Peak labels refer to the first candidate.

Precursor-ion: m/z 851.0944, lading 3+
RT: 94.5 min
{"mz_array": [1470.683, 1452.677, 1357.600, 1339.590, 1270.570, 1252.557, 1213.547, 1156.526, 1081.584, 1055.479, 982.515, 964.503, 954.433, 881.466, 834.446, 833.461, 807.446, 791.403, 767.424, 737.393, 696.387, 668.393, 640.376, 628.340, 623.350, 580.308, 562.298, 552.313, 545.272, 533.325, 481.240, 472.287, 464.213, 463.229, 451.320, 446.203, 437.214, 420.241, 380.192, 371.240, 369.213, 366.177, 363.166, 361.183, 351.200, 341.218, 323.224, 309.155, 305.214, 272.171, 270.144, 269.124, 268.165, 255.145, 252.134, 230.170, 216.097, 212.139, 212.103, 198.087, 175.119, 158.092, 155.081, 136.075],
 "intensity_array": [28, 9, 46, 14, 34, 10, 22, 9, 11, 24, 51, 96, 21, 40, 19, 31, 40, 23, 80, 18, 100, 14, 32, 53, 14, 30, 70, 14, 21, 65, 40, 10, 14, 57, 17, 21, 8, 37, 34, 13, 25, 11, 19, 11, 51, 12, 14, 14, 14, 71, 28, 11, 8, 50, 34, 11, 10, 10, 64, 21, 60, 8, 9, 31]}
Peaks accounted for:
175.119  y1 +R
361.183  y3 +AD
628.340  y6 +PGI
791.403  y7 +Y
954.433  y8 +M[Dioxidation]
1055.479  y9 +T
1156.526  y10 +T
1213.547  y11 +G
1270.570  y12 +G
1357.600  y13 +S
1470.683  y14 +L
420.241  b1 +[TMTpro]-D
533.325  b2 +L
696.387  b3 +Y
767.424  b4 +A
881.466  b5 +N
982.515  b6 +T
1081.584  b7 +V
158.092  y1-NH3
1252.557  y12-H2O
1339.590  y13-H2O
1452.677  y14-H2O
964.503  b6-H2O
668.393  a3
155.081  internal-PG
198.087  internal-NT-H2O
216.097  internal-NT
268.165  internal-PGI
136.075  immonium Y
305.214  tag ion
Top candidate: [TMTpro]-DLYANTVLSGGTTM[Dioxidation]YPGIADR, probability 45%; or [TMTpro]-DLYANTVLSGGTTM[Dioxidation]YPGLADR, probability 45%
Leucine and isoleucine cannot be told apart here.

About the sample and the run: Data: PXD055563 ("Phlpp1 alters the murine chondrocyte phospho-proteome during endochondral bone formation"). This one is from Mus musculus. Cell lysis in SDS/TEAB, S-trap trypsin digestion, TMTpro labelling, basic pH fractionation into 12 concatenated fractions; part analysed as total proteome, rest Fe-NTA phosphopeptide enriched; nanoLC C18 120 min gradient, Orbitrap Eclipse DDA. Experimental condition: material: chondrocytes; extract: total protein (unenriched); fraction: 05. Cleavage enzyme: trypsin.